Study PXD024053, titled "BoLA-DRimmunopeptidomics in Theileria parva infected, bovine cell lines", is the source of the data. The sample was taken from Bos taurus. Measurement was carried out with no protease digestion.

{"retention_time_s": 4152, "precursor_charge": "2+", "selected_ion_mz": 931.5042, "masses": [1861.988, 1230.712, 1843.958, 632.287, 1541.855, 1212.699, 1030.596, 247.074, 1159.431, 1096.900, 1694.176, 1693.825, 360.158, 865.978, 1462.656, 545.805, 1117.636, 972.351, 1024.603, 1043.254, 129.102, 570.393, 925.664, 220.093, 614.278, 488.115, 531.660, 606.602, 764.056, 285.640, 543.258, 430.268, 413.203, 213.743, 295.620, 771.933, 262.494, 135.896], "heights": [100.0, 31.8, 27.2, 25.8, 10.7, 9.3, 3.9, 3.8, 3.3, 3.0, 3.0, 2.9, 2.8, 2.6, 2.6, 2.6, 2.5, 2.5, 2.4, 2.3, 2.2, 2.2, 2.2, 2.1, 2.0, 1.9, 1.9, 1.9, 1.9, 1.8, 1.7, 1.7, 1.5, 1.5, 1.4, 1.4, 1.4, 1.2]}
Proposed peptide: DMISTLKKISIPVDTSN [0.90]
Modified residues: none
Chemical formula: C80H140N20O28S
Monoisotopic mass: 1860.9867 Da
Precursor mass error: +3.9 ppm
Matched intensity: 71%
Bond coverage: 7 of 16
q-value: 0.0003
Order not fixed by the main ion series: D1-M2, S4-I9, P12-D14, S16-N17
Labelled peaks: {"y2": 220.093, "b2": 247.074, "b3": 360.158, "PVDT internal": 413.203, "STLK internal": 430.268, "y6-H2O": 614.278, "y6": 632.287, "b9": 1030.596, "b10": 1117.636, "b11-H2O": 1212.699, "b11": 1230.712, "b14": 1541.855, "precursor": 1861.988}